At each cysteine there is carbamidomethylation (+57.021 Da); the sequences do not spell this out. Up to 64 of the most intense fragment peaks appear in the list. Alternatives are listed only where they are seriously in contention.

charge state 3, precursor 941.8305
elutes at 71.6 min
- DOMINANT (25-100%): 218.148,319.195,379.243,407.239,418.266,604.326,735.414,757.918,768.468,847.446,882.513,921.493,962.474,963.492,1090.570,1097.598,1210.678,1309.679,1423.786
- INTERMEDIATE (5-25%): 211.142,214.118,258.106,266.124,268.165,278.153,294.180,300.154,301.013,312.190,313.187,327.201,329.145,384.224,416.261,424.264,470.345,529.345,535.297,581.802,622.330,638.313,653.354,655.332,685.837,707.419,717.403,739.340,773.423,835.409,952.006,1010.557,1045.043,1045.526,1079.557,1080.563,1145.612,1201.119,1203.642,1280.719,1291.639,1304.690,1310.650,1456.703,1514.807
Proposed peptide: LGVHQSLWGTTEPLTLKN(+0.98)GSVGEVTAK
Estimated probability: 99%
Lower-ranked matches: n/a
Modified residues: deamidation on N18; Elemental formula: C125H203N33O41; Mass error: -4.2 ppm; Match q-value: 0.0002; From protein: Lipoprotein (NITMOv2_1176, A0A0K2GAH5); Location: 65-91; Protein's organism: Nitrospira moscoviensis; Precursor neutral mass: 2822.470 Da; Residues whose order the peaks leave open: L1-H4, G9-T10, T11-E12, P13-L14, G19-V21, G22-E23, A26-K27
Ions assigned:
218.148	y(2)
319.195	y(3)
418.266	y(4)
604.326	y(6)
847.446	y(9)
962.474	y(10)
1090.570	y(11)
1203.642	y(12)
1304.690	y(13)
757.918	y(15)^2
952.006	y(19)^2
1045.043	y(20)^2
407.239	b(4)
535.297	b(5)
622.330	b(6)
735.414	b(7)
921.493	b(8)
1079.557	b(10)
655.332	b(12)^2
717.403	b(7)-H2O
581.802	b(11)-H2O^2
1291.639	b(12)-H2O
379.243	a(4)
707.419	a(7)
211.142	int. PL
266.124	int. HQ
294.180	int. PLT-H2O
312.190	int. PLT
1080.563	b(10) 13C

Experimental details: organism=Nitrospira moscoviensis. Recorded for this sample: run type: fraction series; strain: M-1; genome: NZ_CP011801.1; material: cells; medium: NOB mineral salts medium with nitrite; setting: membrane bioreactor, steady state; extract: soluble protein fraction, high pH reversed-phase fractionated; fraction: high pH fraction 6. For digestion, trypsin was used. The mass spectrometer used for acquisition was Q Exactive.